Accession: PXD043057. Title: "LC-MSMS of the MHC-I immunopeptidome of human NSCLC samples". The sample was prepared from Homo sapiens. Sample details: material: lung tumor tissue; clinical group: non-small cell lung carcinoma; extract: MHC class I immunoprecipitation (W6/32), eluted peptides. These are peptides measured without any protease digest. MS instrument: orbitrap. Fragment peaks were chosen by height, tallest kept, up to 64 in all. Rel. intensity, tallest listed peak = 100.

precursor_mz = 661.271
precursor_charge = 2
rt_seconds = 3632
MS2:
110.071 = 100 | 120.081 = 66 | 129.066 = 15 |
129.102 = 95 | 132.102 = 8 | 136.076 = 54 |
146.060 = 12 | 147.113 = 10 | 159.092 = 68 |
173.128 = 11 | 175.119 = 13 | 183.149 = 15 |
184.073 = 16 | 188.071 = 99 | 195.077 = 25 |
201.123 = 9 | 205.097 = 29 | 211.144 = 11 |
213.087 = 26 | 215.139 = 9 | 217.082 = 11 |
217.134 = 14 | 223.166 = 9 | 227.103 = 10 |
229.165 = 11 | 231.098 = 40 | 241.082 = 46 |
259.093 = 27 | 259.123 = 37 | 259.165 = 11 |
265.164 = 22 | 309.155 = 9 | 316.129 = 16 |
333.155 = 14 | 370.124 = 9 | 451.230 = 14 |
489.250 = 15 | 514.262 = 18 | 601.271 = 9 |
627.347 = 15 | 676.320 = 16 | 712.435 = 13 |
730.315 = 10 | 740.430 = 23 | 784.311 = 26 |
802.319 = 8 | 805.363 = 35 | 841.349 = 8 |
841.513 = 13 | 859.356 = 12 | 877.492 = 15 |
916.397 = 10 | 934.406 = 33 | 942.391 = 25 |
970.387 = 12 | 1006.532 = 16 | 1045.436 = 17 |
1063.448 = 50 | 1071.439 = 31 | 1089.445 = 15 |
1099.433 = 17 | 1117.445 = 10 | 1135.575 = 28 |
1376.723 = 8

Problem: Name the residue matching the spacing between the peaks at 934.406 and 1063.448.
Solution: Delta = 129.042; match: glutamate (E) (residue mass 129.043).

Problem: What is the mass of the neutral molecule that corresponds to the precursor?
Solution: First m/z − 1.00728, then × 2: 1320.527 Da.

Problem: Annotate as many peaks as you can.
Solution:
imm. W 159.092
y1 205.097
a2 231.098
b2-H2O 241.082
b2 259.093
y2-H2O 316.129
b3-H2O 370.124
internal EERW 601.271
y4 676.320
b6-H2O 784.311
b6 802.319
y5 805.363
y6-H2O 916.397
y6 934.406
b7-H2O 970.387
y7-H2O 1045.436
y7 1063.448
a8 1089.445
b8-H2O 1099.433
b8 1117.445

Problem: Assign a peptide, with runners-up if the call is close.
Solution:
  EEEEERWEW, almost certain, 99%

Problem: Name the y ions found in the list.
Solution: y1, y4, y5, y6 and y7.

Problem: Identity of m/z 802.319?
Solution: Ion: b6. m/z: 802.319. Corresponds to the first 6 residues (EEEEER), charge 1+.